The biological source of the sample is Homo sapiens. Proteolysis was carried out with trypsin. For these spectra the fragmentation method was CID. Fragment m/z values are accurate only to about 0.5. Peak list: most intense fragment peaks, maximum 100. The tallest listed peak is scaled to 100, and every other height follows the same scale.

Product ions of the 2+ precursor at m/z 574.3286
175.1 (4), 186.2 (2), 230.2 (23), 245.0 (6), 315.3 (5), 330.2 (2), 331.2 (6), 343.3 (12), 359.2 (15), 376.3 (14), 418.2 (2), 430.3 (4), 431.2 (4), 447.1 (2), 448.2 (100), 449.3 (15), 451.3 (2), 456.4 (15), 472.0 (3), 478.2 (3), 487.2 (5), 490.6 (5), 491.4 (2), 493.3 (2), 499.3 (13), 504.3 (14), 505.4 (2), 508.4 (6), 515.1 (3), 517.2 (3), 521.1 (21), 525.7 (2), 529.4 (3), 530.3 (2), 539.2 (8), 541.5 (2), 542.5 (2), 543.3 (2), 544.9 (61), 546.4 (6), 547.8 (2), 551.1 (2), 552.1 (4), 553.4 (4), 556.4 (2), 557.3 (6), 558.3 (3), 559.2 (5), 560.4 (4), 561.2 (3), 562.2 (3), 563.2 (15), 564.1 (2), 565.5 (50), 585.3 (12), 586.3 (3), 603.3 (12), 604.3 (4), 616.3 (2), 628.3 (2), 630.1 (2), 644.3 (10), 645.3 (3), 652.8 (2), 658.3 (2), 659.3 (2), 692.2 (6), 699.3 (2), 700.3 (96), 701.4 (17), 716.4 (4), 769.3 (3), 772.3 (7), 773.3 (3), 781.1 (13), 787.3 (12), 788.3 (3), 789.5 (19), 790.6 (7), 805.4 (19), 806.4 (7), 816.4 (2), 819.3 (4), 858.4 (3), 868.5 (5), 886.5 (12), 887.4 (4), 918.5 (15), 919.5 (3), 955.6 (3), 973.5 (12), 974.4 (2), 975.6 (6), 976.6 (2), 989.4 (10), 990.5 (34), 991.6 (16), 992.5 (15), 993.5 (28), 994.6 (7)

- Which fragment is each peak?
  y1 (175.1) | y4 (448.2) | y5 (563.2) | y6 (692.2) | y7 (805.4) | b1 (343.3) | b2 (456.4) | b3 (585.3) | b4 (700.3) | b6 (886.5) | b7 (973.5) | y4-H2O (430.3) | y4-NH3 (431.2) | b6-H2O (868.5) | b7-H2O (955.6) | a1 (315.3) | a3 (557.3) | b5 or y7-H2O (787.3) | precursor-H2O 2+ (565.5) | y4 13C (449.3) | y5 13C (564.1) | b3 13C (586.3) | b4 13C (701.4) | y7 13C (806.4) | b6 13C (887.4) | b7 13C (974.4)

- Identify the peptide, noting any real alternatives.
  [TMT6plex]-LLEDSVSR (confident)

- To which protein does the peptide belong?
  Paralemmin-1 (PALM, O75781), residues 83 to 90.

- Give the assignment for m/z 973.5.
  Assignment for m/z 973.5: b7, i.e. the first 7 residues (LLEDSVS), charge 1+.

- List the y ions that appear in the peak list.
  y1, y4, y5, y6 and y7.